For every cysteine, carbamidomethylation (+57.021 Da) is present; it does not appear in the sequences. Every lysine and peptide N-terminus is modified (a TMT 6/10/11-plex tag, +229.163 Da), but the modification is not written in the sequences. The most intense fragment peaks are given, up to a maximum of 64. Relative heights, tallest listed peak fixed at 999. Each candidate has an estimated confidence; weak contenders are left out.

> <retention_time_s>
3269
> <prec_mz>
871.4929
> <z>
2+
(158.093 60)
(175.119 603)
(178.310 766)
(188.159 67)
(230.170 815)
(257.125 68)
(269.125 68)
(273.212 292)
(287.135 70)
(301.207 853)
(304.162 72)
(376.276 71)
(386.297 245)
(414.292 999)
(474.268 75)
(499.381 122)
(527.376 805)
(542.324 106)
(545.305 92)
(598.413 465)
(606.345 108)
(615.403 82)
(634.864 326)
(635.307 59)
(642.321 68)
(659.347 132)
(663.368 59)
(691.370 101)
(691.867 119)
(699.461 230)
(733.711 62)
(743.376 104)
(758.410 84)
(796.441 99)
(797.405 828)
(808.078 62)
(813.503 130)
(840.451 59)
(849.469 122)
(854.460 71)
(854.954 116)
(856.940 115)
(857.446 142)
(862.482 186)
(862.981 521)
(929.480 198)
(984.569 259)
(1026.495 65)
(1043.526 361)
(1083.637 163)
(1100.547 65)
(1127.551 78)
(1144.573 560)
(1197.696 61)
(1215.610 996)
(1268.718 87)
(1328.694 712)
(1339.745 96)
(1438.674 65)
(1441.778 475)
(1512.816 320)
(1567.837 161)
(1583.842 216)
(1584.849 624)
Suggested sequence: ALLATNGNVNAAVER
Estimated confidence: secure
Molecular formula: C71[13C]4H129N22[15N]O24; Calculated mass: 1740.9685 Da; Measured neutral mass: 1740.971 Da; Order not shown by the fragments: G7-N8
Annotated peaks: 158.093 y1-NH3, 175.119 y1, 230.170 whole tag, 257.125 internal NAA, 273.212 a1, 287.135 y2-NH3, 301.207 b1, 304.162 y2, 386.297 a2, 414.292 b2, 474.268 y4, 499.381 a3, 527.376 b3, 545.305 y5, 598.413 b4, 642.321 y6-NH3, 659.347 y6, 699.461 b5, 758.410 y7, 813.503 b6, 862.482 p-H2O^2, 862.981 p-NH3^2, 929.480 y9, 984.569 b8, 1026.495 y10-NH3, 1043.526 y10, 1083.637 b9, 1127.551 y11-NH3, 1144.573 y11, 1215.610 y12, 1268.718 b11, 1328.694 y13, 1339.745 b12, 1441.778 y14

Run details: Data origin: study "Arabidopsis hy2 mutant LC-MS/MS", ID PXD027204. Sample source (organism): Arabidopsis thaliana. Sample conditions: strain: Col-4; material: seedlings; genotype: wild type; medium: half-strength Murashige and Skoog, 1% sucrose, agar; fraction: 5. Cleaved with trypsin. The instrument was Orbitrap Fusion Lumos, and the fragmentation method was HCD.